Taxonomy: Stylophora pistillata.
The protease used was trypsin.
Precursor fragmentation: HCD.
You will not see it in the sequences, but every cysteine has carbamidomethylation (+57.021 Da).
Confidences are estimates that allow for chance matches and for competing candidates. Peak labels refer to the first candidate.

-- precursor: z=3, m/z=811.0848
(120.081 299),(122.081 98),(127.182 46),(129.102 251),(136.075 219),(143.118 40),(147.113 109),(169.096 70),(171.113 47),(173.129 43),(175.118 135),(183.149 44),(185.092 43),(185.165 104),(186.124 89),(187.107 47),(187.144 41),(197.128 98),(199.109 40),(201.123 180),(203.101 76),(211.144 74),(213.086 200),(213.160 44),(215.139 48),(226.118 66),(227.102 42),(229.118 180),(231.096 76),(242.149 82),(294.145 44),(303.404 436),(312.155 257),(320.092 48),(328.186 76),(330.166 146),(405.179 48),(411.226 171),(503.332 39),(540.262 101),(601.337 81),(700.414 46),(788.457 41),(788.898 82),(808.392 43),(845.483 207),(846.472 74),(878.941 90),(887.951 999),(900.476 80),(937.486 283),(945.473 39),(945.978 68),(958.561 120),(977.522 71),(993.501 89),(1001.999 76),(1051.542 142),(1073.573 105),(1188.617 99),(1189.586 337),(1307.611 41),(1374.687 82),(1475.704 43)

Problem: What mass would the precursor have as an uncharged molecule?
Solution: With 1.00728 as the proton mass, (m/z − 1.00728) × 3 = 2430.233 Da.

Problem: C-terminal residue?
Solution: R, arginine.

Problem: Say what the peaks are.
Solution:
y1 +R	175.118
y4 +TVK	503.332
y7 +GLD	788.457
y8 +G	845.483
y9 +I	958.561
y11 +DD	1188.617
y12 +W	1374.687
y14++ +TT	788.898
y16++ +PT	887.951
y17++ +V	937.486
y18++ +E	1001.999
y19++ +V	1051.542
b2 +ET	231.096
b3 +V	330.166
y5-NH3	601.337
y16-H2O++	878.941
y18-NH3++	993.501
b2-H2O	213.086
b3-H2O	312.155
b4-H2O	411.226
b5-H2O	540.262
a2	203.101
internal-IG-CO	143.118
internal-IG	171.113
internal-TV-CO	173.129
internal-VP	197.128
internal-PT	199.109
internal-TV	201.123
internal-VE	229.118
internal-VVE	328.186

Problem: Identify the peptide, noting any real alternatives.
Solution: ETVVEVPTTTWDDIGGLDTVKR
Est. probability: 99%

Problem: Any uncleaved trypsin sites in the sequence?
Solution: Total missed: 1 (after K21).

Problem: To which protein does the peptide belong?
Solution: vesicle-fusing ATPase (TER94, A0A2B4S5U9), residues 461 to 482.

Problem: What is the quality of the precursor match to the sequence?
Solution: The calculated value is m/z 811.0832, and the resulting error is +1.9 ppm.

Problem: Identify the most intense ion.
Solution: The annotation at m/z 887.951 is y16++, which stands for the last 16 residues (PTTTWDDIGGLDTVKR), charge 2+.